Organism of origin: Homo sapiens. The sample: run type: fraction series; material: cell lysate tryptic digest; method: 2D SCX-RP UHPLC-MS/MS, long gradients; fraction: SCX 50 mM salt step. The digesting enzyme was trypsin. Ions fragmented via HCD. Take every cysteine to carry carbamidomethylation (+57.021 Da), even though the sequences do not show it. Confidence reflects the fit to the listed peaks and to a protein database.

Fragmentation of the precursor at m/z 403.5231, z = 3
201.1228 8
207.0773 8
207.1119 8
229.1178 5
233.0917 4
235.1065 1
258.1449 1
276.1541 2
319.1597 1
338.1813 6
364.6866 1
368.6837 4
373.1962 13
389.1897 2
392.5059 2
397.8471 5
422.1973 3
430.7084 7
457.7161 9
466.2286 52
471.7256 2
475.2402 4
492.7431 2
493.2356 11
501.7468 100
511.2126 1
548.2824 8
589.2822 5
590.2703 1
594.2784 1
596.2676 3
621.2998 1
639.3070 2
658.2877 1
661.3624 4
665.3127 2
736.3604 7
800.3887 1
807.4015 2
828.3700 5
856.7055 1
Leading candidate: (carb)-YAADRNHYR - very high
PTMs: carbamylation on the N-terminus
Calculated mass: 1207.5483 Da
Precursor error: -0.7 ppm
Explained intensity: 74%
Protein match: Y-box-binding protein 1 (YBX1, P67809)
Taxon: Homo sapiens
Stretches of unproven order: Y8-R9
Fragment matches:
ion	m/z
y_2	338.1813
y_3	475.2402
y_4	589.2822
y_5++	373.1962
y_6++	430.7084
y_7++	466.2286
y_8++	501.7468
b_1	207.0773
y_5-NH3++	364.6866
y_6-NH3++	422.1973
y_7-NH3++	457.7161
y_8-H2O++	492.7431
y_8-NH3++	493.2356
parent-NH3+++	397.8471